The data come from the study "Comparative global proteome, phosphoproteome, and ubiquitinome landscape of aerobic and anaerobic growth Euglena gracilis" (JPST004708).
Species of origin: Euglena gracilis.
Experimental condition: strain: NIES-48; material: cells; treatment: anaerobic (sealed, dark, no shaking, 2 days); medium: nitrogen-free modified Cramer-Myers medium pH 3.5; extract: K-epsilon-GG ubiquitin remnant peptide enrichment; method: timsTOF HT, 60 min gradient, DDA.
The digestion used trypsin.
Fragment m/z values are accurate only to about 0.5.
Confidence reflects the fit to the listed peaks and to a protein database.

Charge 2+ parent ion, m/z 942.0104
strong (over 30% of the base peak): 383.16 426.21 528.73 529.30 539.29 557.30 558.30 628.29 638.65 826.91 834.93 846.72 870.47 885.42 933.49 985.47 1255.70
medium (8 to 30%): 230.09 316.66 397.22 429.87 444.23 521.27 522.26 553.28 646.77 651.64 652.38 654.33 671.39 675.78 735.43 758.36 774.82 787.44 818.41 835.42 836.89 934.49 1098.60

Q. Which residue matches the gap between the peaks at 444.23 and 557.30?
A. The match is leucine or isoleucine (L/I): gap 113.07, residue mass 113.08.

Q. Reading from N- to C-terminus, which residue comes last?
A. K (lysine).

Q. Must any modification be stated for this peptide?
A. Yes - carbamidomethylation on C12.

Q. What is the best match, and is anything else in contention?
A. LTQTLLDLTQQC(cam)AHLK (high, 99%)

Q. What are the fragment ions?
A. 529.30 [a(5)], 557.30 [b(5)], 539.29 [b(5)-H2O], 426.21 [b(4)-H2O], 885.42 [y(15)++], 628.29 [y(5)], 834.93 [y(14)++], 985.47 [y(8)], 1255.70 [b(11)], 444.23 [b(4)], 1098.60 [y(9)], 652.38 [b(6)-H2O], 397.22 [y(3)]

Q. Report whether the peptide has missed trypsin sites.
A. There are none.

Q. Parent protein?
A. H/ACA ribonucleoprotein complex subunit 2 (Q4VG17), residues 16 to 31.

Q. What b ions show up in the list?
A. b4, b5 and b11.